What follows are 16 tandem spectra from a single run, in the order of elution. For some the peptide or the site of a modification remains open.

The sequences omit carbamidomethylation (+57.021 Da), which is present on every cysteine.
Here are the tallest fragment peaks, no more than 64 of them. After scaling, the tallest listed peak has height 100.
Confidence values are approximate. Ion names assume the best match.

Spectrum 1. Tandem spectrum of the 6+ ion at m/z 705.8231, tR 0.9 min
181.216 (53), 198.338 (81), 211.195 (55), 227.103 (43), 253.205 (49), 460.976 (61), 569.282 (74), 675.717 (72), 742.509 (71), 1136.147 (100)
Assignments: none made
ID: no peptide assigned

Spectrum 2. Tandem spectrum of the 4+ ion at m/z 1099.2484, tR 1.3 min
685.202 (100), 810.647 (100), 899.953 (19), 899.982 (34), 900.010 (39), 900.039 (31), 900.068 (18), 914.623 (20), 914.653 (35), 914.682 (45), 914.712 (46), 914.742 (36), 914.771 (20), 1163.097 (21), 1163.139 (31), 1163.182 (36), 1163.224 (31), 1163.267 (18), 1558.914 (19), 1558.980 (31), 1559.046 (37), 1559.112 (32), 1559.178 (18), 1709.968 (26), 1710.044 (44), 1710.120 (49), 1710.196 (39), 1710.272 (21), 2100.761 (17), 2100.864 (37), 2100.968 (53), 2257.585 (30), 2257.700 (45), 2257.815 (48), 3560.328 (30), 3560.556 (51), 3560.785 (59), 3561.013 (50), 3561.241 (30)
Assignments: none made
ID: no reliable match

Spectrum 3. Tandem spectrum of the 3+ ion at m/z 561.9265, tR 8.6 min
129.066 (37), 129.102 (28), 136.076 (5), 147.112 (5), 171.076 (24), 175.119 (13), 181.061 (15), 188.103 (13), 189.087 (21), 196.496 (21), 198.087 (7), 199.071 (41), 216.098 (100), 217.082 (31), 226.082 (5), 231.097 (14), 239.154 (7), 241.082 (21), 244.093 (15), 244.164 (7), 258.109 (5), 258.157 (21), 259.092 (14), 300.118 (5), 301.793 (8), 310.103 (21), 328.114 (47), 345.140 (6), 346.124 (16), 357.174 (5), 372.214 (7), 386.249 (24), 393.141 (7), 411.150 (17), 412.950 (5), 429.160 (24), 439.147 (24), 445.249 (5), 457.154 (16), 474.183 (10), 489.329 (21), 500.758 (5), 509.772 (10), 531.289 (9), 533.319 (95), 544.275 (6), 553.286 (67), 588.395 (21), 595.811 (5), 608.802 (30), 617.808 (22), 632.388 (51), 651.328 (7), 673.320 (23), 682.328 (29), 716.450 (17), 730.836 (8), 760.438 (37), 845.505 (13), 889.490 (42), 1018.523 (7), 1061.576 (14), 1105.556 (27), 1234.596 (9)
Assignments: none made
ID: not identified

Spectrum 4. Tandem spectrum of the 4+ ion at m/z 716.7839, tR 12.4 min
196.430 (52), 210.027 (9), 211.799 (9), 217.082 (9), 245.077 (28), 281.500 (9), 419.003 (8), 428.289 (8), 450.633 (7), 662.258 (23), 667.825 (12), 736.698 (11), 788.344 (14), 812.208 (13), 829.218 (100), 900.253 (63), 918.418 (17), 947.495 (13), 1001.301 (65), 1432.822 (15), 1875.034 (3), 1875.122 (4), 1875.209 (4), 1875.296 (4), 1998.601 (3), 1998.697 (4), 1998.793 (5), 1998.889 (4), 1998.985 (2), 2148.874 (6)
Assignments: none made
ID: no confident match

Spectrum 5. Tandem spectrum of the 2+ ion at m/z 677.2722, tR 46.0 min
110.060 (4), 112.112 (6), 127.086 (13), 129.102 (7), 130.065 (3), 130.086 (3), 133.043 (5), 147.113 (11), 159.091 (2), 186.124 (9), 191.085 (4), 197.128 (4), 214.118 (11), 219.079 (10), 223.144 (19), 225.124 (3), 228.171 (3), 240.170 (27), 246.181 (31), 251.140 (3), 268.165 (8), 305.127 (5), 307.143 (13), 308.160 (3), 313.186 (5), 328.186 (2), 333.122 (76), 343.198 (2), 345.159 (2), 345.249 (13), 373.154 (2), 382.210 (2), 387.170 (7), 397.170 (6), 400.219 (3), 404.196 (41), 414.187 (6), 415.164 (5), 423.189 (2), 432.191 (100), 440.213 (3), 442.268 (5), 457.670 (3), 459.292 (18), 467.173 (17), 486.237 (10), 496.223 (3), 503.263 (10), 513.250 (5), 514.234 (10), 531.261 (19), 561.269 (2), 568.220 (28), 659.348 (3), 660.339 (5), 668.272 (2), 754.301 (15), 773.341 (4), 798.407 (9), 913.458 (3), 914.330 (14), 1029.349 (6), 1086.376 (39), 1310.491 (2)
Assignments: none made
ID: unidentified

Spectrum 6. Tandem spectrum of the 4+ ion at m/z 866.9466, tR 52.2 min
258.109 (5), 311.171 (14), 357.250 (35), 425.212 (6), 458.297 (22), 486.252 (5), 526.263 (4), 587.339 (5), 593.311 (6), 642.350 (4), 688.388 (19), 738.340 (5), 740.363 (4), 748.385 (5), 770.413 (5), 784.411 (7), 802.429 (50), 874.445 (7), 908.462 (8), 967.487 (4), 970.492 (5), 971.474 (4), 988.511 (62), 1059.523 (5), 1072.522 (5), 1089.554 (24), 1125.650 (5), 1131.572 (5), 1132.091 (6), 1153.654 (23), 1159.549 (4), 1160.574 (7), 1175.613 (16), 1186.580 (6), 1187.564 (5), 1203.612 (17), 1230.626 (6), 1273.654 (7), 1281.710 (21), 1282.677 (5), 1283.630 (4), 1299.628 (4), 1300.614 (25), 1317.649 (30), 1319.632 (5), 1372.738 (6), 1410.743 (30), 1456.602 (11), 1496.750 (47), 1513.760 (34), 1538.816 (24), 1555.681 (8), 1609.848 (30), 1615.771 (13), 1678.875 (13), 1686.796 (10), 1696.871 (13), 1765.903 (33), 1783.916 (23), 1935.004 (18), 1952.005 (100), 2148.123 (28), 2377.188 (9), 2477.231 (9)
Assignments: none made
ID: no peptide assigned

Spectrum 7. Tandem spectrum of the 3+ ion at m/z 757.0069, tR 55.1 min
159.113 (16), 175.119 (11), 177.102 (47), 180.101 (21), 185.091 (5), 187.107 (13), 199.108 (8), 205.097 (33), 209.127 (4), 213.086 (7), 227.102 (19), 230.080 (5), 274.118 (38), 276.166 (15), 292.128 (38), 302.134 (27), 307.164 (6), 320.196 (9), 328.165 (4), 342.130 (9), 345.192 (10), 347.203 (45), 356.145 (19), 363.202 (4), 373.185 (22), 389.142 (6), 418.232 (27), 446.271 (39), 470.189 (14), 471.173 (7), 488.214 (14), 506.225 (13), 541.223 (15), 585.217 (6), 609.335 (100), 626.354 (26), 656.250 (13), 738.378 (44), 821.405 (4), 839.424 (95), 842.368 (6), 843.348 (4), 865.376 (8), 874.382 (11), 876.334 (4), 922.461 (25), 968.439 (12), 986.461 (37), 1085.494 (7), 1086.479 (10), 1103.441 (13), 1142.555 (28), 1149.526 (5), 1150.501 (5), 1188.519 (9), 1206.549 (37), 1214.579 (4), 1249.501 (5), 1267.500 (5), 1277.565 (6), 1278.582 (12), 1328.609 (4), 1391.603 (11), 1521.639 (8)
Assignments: none made
ID: unassigned

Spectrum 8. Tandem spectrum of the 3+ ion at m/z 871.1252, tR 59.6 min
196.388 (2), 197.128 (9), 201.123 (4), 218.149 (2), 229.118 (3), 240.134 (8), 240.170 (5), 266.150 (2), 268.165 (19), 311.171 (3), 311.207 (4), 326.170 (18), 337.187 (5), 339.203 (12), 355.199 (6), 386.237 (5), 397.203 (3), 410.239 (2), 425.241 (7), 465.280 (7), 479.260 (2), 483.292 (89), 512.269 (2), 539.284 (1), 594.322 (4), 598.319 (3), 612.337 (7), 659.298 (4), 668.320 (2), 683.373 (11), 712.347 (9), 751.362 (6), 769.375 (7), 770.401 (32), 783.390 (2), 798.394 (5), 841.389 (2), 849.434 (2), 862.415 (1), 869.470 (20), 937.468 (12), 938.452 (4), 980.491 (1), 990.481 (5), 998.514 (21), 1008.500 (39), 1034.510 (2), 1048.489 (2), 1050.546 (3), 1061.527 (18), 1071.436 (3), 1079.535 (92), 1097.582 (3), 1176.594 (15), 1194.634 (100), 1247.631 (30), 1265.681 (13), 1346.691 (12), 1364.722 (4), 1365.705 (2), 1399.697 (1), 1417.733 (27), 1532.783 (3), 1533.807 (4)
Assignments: none made
ID: no reliable match

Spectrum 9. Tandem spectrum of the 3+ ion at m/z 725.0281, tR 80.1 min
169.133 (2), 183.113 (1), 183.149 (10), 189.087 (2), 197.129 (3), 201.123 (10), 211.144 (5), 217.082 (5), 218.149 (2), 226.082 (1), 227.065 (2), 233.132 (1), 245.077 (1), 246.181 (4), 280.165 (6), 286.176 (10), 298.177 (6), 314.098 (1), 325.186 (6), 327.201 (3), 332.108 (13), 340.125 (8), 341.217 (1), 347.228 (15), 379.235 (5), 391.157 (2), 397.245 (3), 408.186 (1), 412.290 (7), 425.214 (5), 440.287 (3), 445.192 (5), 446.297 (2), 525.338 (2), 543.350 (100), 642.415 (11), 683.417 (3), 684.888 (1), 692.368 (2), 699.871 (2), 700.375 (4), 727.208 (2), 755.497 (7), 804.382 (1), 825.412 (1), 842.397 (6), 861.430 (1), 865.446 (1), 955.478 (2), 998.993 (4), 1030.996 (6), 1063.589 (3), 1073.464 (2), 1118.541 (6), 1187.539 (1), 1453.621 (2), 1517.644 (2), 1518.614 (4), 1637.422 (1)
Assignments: none made
ID: not identified

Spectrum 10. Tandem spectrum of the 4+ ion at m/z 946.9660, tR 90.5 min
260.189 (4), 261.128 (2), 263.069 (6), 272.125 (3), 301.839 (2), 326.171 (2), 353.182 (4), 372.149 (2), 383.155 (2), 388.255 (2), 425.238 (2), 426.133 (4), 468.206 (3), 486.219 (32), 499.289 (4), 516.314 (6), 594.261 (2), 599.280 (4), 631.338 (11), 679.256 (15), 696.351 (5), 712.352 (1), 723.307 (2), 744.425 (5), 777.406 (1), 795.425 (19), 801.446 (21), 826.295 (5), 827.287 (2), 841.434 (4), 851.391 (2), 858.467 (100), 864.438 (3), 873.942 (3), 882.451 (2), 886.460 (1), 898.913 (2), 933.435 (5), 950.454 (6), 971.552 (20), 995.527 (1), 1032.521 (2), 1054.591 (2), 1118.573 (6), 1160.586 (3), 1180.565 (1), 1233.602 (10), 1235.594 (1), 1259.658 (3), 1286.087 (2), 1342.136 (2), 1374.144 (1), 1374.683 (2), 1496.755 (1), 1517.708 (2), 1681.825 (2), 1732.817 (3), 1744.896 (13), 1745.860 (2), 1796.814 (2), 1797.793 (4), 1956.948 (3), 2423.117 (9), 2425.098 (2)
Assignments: none made
ID: no reliable match

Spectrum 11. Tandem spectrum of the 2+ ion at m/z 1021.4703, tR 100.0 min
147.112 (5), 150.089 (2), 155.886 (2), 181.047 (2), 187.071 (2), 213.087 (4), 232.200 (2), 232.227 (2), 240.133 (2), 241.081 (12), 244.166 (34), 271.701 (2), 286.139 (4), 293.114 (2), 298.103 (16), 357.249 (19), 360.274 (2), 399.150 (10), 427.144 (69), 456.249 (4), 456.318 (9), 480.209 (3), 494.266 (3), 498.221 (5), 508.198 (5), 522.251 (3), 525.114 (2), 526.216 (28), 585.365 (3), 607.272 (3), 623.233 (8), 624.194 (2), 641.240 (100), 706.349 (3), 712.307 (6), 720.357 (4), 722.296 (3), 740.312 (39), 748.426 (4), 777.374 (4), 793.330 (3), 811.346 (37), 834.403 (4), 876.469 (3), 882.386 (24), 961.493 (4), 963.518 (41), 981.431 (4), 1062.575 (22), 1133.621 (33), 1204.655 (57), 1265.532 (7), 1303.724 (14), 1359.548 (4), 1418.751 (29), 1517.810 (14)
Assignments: none made
ID: no reliable match

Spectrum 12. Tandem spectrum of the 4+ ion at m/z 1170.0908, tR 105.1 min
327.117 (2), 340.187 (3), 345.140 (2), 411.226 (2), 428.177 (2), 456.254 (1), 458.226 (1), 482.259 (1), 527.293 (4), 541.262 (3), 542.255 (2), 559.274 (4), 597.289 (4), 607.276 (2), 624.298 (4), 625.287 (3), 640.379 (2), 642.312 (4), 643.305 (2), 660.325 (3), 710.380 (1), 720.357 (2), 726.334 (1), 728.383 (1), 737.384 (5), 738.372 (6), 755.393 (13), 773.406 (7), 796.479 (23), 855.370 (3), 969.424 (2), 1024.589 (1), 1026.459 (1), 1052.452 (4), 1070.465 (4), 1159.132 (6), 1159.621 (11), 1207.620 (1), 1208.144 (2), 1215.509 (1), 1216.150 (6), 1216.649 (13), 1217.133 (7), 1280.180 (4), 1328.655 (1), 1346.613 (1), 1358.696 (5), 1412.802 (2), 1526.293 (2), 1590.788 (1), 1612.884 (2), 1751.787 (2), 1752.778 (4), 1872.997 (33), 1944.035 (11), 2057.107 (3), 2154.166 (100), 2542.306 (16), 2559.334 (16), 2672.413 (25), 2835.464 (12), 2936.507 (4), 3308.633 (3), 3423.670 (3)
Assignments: none made
ID: unidentified

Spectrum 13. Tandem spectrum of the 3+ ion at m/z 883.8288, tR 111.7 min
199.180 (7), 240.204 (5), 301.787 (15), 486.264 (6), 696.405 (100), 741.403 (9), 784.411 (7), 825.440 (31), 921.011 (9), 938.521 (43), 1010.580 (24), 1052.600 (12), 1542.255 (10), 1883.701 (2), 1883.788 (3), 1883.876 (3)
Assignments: none made
ID: no peptide assigned

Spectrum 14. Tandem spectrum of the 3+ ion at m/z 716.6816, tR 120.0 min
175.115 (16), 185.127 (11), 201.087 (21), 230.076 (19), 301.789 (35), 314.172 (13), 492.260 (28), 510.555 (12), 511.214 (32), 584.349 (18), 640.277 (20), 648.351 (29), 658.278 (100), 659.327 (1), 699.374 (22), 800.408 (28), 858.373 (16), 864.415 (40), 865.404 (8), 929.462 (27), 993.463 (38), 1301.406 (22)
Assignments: none made
ID: no reliable match

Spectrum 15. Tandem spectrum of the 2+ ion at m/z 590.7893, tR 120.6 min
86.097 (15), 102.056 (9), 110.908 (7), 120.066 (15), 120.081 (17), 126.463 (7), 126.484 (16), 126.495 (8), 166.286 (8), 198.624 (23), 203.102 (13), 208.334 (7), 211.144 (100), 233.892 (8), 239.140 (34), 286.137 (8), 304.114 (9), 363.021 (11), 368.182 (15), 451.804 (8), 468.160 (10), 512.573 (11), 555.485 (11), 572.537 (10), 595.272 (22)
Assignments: none made
ID: no reliable match

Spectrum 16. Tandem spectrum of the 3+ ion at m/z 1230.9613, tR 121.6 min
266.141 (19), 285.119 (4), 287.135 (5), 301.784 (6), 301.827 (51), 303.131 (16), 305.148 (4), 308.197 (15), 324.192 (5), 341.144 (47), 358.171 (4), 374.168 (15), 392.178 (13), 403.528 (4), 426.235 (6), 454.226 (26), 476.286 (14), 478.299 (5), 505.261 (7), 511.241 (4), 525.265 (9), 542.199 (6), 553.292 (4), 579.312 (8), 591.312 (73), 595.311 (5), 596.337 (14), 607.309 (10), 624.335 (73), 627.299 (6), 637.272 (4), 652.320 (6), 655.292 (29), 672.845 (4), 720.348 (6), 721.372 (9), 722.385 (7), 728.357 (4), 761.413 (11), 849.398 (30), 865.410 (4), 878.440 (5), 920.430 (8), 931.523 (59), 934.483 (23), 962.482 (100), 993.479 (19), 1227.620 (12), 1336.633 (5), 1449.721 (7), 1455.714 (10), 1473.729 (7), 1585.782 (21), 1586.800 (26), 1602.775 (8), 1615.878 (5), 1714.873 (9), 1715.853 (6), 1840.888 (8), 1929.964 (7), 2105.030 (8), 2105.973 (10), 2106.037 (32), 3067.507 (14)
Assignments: none made
ID: no reliable match

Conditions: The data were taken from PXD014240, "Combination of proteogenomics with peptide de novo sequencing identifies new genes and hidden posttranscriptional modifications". The sample comes from Sordaria macrospora. Enzyme: trypsin.